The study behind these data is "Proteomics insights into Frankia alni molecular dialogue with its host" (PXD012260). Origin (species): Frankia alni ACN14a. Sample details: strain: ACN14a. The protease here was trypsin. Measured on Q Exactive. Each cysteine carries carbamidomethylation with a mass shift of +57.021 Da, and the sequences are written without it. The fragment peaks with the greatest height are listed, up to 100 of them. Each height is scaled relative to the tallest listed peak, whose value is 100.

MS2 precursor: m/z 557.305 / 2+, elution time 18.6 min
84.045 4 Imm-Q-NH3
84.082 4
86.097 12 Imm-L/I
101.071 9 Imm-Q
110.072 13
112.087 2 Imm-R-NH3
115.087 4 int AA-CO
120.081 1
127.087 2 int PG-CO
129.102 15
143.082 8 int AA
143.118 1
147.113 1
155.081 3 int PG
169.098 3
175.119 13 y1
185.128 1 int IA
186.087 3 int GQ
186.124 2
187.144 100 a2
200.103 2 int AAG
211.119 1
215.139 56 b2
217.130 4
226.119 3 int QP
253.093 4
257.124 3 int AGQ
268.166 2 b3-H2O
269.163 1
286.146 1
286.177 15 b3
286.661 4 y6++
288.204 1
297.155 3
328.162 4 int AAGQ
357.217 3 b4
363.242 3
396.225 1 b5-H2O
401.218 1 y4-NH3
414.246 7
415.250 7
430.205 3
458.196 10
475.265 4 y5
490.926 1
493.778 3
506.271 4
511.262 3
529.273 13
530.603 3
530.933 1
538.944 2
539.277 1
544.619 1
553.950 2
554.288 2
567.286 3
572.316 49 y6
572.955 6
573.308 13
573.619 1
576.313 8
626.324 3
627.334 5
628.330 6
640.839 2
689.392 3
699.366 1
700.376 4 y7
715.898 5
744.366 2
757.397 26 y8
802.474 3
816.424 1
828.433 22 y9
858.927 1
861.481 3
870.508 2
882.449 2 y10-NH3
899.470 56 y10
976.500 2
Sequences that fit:
1. TIAAGQPGSGVR (99%)
Modified residues: none
Calculated mass: 1112.5938 Da
Cleavages seen: 7 of 11
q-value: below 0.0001
Species: Frankia alni
Observed mass: 1112.595 Da
Order taken from the database: T1-I2, G8-V11